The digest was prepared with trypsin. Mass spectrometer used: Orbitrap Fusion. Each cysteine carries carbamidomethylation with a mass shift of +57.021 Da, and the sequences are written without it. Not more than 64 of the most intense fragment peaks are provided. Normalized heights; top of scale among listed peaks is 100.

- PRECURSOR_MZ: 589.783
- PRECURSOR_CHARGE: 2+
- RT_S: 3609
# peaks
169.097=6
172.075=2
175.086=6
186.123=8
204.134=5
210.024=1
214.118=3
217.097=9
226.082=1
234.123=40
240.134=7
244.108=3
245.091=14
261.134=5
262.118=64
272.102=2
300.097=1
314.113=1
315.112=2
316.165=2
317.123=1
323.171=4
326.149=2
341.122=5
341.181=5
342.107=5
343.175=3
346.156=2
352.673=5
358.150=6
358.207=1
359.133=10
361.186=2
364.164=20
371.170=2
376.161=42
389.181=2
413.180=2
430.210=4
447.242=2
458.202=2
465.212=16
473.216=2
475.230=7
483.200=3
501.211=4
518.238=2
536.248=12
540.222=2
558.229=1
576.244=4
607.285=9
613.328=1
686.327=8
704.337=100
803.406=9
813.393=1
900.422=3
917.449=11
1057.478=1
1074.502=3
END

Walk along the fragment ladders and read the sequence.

At charge 2+, a precursor m/z of 589.783 gives a neutral mass of 1177.551 Da.

y ions, from the C-terminus, starting at water plus a proton (19.018):
y2 204.134: +185.116 = possibly G + K
y3 364.164: +160.030 = C(+57.02)
y4 465.212: +101.048 = T
y5 536.248: +71.036 = A
y6 607.285: +71.037 = A
y7 704.337: +97.052 = P
y8 803.406: +99.069 = V
y9 917.449: +114.043 = N
Subtracting the last y ion from MH+: 261.11 = possibly F + N

With a proton (1.007) as the starting point, the b ladder from the N-terminus reads:
b2 262.118: +261.111 = possibly F + N
b3 376.161: +114.043 = N
b4 475.230: +99.069 = V

What the steps support is [261.111 Da]NVPAATC[185.116 Da]; they leave the rest open.

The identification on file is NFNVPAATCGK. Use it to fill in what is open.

261.111 = NF (calculated 261.111)
185.116 = GK (calculated 185.116)
Its calculated mass is 1177.555 Da, and the precursor gives 1177.551.

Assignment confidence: confident, 99%
Fragment ions:
169.097 → internal PA
186.123 → y2-H2O
204.134 → y2
214.118 → internal NV
234.123 → a2
240.134 → internal PAA
244.108 → b2-H2O
245.091 → b2-NH3
262.118 → b2
341.181 → internal PAAT
346.156 → y3-H2O
352.673 → y7^2+
358.150 → b3-H2O
359.133 → b3-NH3
361.186 → internal FNV
364.164 → y3
376.161 → b3
458.202 → b4-NH3
465.212 → y4
475.230 → b4
501.211 → internal PAATC
518.238 → y5-H2O
536.248 → y5
558.229 → internal PAATCG
607.285 → y6
686.327 → y7-H2O
704.337 → y7
803.406 → y8
900.422 → y9-NH3
917.449 → y9